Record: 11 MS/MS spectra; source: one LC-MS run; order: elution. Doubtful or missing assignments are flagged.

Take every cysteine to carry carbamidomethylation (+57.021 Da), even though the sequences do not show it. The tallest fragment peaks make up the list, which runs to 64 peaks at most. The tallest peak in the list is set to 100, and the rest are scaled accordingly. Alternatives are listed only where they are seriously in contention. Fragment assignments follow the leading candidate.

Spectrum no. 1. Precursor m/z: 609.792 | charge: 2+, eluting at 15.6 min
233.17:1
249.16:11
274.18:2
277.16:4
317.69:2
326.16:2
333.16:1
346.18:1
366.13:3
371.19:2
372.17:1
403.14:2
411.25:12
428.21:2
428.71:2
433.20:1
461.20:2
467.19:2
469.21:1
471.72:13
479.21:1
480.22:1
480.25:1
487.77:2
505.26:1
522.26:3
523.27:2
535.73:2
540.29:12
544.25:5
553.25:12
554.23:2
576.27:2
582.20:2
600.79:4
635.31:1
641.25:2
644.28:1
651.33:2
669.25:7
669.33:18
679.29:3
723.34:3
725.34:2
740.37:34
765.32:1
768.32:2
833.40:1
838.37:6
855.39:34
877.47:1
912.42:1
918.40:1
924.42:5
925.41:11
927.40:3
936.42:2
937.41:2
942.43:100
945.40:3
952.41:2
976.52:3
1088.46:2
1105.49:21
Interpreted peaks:
ion	m/z
y8	942.43
y6	740.37
y7	855.39
y9	1105.49
y8^2	471.72
y9^2	553.25
y4	540.29
y3	411.25
a2	249.16
y8-NH3	925.41
y7-NH3	838.37
y8-H2O	924.42
y9-H2O^2	544.25
b2	277.16
precursor-H2O^2	600.79
b8	945.40
b8-H2O	927.40
y6-NH3	723.34
b6	679.29
int GE(+14.02)EH	467.19
y9-NH3	1088.46
y2	274.18
y4-NH3	523.27
y7^2	428.21
int SDGE(+14.02)	403.14
b4-H2O	461.20
b4	479.21
b3-H2O	346.18
Possible sequences:
* LYSDGE(+14.02)EHVR | 75%

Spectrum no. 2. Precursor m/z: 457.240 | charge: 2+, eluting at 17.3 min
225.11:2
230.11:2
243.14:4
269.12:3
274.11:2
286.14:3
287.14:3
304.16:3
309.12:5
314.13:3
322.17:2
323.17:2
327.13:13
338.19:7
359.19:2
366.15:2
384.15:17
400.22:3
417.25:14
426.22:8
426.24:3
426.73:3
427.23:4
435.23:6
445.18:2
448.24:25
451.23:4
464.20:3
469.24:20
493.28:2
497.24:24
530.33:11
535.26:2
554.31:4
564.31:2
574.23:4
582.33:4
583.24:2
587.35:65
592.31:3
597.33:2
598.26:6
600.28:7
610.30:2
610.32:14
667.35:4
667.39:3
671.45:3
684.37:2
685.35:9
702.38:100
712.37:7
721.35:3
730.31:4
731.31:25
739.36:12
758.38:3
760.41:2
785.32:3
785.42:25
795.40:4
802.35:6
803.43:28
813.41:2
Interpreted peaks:
ion	m/z
y6	702.38
y5	587.35
precursor-H2O^2	448.24
y7	785.42
b5	497.24
a5	469.24
b4	384.15
y3	417.25
b6	610.32
b3	327.13
b7	739.36
y4	530.33
y6-NH3	685.35
b3-H2O	309.12
a6	582.33
b6-H2O	592.31
b7-H2O	721.35
int DGL	286.14
y2-NH3	287.14
y3-NH3	400.22
y2	304.16
y6-H2O	684.37
b4-H2O	366.15
Possible sequences:
* QT(-18.01)DGLIER | 85%
Order not shown by the fragments: none

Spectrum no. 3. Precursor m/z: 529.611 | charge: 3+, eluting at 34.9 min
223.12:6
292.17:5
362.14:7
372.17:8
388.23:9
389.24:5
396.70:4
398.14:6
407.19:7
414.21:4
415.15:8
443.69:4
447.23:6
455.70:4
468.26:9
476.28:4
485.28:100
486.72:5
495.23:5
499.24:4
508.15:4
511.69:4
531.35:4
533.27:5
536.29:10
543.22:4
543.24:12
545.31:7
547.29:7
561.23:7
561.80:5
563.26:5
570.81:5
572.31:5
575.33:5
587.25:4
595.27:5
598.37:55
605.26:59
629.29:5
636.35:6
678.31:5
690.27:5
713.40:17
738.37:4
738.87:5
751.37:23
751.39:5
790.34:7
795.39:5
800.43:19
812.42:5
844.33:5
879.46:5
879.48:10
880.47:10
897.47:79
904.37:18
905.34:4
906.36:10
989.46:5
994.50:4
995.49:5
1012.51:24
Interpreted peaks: none made
Possible sequences: no confident match

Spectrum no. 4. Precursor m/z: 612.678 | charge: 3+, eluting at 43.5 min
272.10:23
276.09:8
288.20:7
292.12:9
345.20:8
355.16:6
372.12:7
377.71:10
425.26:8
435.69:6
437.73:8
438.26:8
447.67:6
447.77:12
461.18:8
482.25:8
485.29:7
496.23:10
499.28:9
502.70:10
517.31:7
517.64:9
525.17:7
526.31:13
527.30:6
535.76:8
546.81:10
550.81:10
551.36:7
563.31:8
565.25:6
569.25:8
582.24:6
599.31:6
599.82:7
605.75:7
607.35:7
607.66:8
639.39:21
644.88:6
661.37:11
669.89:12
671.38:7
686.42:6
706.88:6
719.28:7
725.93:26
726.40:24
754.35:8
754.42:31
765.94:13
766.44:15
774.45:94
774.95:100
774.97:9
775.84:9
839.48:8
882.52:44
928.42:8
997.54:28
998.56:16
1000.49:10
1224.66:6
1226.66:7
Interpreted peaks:
ion	m/z
y13^2 M+1	774.95
y13^2	774.45
y8	997.54
y12^2	725.93
b6	726.40
b2-NH3	272.10
y13-NH3^2 M+1	766.44
y13-NH3^2	765.94
y9-H2O^2	546.81
b4	499.28
y3	425.26
b4-NH3	482.25
b7	839.48
y2	288.20
int PLINI	551.36
y10	1224.66
Possible sequences:
* CKPLINIEKDLSHVR(+14.02) | 35%
* CKPLINIEKD(+14.02)LSHVR | 30%
* CKPLINIE(+14.02)KDLSHVR | 15%

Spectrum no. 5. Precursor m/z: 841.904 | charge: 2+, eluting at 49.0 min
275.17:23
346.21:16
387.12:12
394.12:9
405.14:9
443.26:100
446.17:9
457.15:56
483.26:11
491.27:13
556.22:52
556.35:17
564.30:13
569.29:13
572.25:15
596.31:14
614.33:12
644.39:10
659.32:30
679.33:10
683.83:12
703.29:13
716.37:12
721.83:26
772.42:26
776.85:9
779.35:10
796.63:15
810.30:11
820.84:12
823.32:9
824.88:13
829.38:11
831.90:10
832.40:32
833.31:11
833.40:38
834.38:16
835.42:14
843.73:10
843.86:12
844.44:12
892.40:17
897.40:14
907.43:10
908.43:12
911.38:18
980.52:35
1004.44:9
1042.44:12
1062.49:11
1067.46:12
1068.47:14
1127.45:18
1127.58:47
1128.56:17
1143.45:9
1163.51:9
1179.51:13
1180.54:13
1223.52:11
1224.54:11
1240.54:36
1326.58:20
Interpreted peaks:
ion	m/z
y5	443.26
b4	457.15
b5	556.22
y11	1127.58
b11	1240.54
y10	980.52
y8	772.42
y3	275.17
b10	1127.45
b8	911.38
y6	556.35
y4	346.21
y11^2	564.30
b6	703.29
b11-NH3	1223.52
b7-NH3	823.32
Possible sequences:
* CN(-17.03)QAVFHAESIPAAGK | 40%
* CNQ(-17.03)AVFHAESIPAAGK | 30%

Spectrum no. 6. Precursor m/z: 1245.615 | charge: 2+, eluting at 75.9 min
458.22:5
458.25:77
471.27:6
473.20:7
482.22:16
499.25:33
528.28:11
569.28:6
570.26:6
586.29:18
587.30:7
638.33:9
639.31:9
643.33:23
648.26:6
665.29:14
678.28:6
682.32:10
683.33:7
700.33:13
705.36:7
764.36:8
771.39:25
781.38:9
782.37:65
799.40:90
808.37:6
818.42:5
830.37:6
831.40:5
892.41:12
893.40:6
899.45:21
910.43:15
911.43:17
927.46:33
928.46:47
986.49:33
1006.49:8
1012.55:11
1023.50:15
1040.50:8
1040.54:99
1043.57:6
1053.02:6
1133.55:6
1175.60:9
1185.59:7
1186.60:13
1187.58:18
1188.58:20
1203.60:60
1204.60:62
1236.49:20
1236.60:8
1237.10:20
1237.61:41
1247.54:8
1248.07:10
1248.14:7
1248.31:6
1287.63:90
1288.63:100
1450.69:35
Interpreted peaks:
ion	m/z
y11 M+1	1288.63
b10	1040.54
y11	1287.63
b8	799.40
y3	458.25
b8-NH3	782.37
b11 M+1	1204.60
b11	1203.60
precursor-NH3^2 M+1	1237.61
y12	1450.69
b9	927.46
y8	986.49
y6	771.39
y5	643.33
y7	899.45
precursor-NH3^2	1237.10
b9-NH3 M+1	911.43
b9-NH3	910.43
b10-NH3	1023.50
a11	1175.60
b8-H2O	781.38
precursor-H2O^2	1236.60
b11-H2O	1185.59
y9	1133.55
y4-NH3	569.28
Possible sequences:
* GDLN(+0.98)LADVQIYPGFSQQGQPWR | 85%
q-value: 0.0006; Order not shown by the fragments: G1-V8, P12-G13, G18-Q19, P20-R22

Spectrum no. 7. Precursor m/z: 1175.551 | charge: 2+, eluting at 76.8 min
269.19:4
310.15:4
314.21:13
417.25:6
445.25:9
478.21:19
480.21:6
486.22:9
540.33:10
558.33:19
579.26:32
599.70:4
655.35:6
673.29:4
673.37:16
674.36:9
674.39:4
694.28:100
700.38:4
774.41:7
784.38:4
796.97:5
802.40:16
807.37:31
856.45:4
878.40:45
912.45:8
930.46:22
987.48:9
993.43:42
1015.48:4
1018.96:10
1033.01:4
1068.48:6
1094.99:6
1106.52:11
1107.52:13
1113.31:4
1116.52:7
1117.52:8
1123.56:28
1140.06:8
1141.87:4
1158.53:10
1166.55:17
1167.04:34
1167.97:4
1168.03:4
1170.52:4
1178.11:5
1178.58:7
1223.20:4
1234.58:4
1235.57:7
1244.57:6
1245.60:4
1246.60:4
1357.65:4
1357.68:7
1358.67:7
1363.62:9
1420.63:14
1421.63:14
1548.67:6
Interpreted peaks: none made
Possible sequences: no confident match

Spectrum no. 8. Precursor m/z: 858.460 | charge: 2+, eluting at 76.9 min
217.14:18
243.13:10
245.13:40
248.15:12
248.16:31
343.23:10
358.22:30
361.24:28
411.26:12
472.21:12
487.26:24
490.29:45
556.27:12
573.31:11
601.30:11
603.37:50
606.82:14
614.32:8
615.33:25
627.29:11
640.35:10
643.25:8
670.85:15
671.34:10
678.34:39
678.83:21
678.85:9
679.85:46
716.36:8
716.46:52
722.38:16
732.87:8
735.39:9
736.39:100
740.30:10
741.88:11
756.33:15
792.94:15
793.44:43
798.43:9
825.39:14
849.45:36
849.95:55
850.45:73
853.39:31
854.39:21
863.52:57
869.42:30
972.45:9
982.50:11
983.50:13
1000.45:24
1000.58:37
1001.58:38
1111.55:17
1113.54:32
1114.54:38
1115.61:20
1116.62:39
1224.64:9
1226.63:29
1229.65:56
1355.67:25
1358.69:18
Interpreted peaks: none made
Possible sequences: unknown

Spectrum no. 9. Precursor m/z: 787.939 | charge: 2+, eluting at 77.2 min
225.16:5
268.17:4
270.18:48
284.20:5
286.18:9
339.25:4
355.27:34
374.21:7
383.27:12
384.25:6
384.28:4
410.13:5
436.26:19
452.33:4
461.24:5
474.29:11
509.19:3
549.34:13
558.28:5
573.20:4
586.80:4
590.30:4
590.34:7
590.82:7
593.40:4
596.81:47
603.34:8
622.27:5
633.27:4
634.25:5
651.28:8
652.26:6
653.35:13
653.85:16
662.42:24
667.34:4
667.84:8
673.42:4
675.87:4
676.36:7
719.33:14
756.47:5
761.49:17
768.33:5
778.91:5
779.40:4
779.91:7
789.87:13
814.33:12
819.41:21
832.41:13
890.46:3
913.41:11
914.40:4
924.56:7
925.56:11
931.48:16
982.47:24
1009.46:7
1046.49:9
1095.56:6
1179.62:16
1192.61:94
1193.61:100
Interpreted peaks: none made
Possible sequences: no confident match

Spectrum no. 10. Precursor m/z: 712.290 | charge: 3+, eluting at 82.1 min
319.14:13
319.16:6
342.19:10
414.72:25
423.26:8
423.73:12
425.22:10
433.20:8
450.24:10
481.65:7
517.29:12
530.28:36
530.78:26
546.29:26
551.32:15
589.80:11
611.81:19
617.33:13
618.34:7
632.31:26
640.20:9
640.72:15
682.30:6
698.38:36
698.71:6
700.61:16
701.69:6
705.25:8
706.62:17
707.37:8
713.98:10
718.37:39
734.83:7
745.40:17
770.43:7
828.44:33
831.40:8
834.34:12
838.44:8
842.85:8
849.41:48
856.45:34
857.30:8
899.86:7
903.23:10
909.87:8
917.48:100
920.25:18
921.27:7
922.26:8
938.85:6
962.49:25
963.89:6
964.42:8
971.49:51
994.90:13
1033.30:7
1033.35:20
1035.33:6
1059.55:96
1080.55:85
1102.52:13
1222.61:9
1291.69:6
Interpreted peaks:
ion	m/z
y8	971.49
y5	698.38
y7	856.45
b10	1033.35
b9	920.25
precursor-NH3^3	706.62
y4	551.32
b3	319.14
y9	1102.52
y15-H2O^2	834.34
b9-NH3	903.23
y3	423.26
y7-H2O	838.44
y13^2	734.83
y16-H2O^2	899.86
Possible sequences:
* FGNMGCDGGLMDSAFQYIK plus an aluminium ion in place of three protons (+23.958 Da), site not determined | 90%

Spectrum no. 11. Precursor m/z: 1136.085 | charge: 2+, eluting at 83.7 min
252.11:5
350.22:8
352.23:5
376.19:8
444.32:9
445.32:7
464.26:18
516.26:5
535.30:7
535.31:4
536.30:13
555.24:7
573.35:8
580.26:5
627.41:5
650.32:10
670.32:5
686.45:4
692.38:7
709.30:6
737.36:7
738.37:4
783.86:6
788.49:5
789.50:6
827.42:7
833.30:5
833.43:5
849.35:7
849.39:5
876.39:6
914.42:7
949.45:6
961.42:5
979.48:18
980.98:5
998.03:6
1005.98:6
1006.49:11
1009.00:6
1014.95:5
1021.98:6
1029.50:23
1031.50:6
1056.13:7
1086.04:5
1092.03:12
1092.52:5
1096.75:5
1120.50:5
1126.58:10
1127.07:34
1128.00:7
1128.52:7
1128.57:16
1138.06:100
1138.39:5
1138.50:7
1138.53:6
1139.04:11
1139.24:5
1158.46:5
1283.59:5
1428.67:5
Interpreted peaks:
ion	m/z
precursor-NH3^2	1127.07
y18^2	1029.50
b9	979.48
b4	464.26
b5 M+1	536.30
b18^2 M+1	1006.49
b6	650.32
precursor-H2O^2	1126.58
y4	444.32
b3	350.22
y5	573.35
b5	535.30
b7	737.36
b14-H2O^2	783.86
b18^2	1005.98
b17^2	949.45
y19^2	1086.04
b15^2	849.39
y6	686.45
Possible sequences:
* VLHNADSLECCALTIQ(+0.98)ALLK picked at isotope +1 | 85%
Order not shown by the fragments: L8-E9, C10-T14, L19-K20

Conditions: The sample originates from Adineta vaga. Sample conditions: material: whole animal soluble protein extract. Digestion protease: trypsin. Acquisition was done on timsTOF Pro.